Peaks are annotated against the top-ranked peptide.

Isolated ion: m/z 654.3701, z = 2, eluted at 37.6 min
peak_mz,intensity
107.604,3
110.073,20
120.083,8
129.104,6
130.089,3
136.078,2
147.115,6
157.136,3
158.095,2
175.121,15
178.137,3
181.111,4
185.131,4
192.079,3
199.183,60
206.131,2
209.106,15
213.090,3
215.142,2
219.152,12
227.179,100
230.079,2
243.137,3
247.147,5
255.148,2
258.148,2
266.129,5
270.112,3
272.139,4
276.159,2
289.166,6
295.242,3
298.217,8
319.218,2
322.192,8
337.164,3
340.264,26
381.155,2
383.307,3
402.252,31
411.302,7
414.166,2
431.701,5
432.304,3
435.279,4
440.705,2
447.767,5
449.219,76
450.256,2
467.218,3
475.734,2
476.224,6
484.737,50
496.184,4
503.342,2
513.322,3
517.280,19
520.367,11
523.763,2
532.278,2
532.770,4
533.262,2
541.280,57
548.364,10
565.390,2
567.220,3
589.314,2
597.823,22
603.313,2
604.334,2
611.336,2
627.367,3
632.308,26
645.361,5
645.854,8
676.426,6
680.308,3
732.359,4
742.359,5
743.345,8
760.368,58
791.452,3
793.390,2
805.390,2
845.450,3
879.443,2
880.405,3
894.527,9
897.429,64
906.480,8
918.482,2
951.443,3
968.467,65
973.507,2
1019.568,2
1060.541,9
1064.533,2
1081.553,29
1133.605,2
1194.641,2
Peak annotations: 175.121 = y1+ +R; 289.166 = y2+ +N; 402.252 = y3+ +I; 517.280 = y4+ +D; 632.308 = y5+ +D; 760.368 = y6+ +Q; 897.429 = y7+ +H; 449.219 = y7++; 968.467 = y8+ +A; 484.737 = y8++; 1081.553 = y9+ +I; 541.280 = y9++; 1194.641 = y10+ +L; 597.823 = y10++; 227.179 = b2+ +LL; 340.264 = b3+ +I; 411.302 = b4+ +A; 548.364 = b5+ +H; 676.426 = b6+ +Q; 791.452 = b7+ +D; 906.480 = b8+ +D; 1019.568 = b9+ +I; 1133.605 = b10+ +N; 158.095 = y1-NH3+; 272.139 = y2-NH3+; 742.359 = y6-H2O+; 743.345 = y6-NH3+; 880.405 = y7-NH3+; 440.705 = y7-NH3++; 951.443 = y8-NH3+; 475.734 = y8-H2O++; 476.224 = y8-NH3++; 1064.533 = y9-NH3+; 532.278 = y9-H2O++; 532.770 = y9-NH3++; 589.314 = y10-NH3++; 199.183 = a2+; 383.307 = a4+; 520.367 = a5+; 645.361 = parent-H2O++; 645.854 = parent-NH3++; 157.136 = internal IA-CO; 181.111 = internal AH-CO; 185.131 = internal IA; 209.106 = internal AH; 266.129 = internal HQ; 298.217 = internal LIA; 322.192 = internal IAH; 337.164 = internal AHQ; 381.155 = internal HQD; 435.279 = internal LIAH; 496.184 = internal HQDD; 110.073 = immonium H
Call: LLIAHQDDINR
Probability correct: 99%
Modified residues: none
Precursor error: +20.1 ppm
Matched intensity: 86%
Backbone bonds with an ion: 10 of 10
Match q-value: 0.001
Order not shown by the fragments: none

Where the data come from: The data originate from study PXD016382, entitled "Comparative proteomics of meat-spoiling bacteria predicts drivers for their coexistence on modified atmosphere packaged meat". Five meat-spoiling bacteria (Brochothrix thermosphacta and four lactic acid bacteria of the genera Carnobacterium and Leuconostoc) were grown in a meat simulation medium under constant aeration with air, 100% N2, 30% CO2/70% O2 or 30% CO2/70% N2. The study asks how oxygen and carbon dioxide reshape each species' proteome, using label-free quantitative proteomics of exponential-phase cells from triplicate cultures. Recorded for this sample: material: bacterial cells; medium: meat simulation medium; time: exponential growth phase. Peptides were generated by digestion with trypsin. Data were collected with HCD fragmentation on Q Exactive HF-X.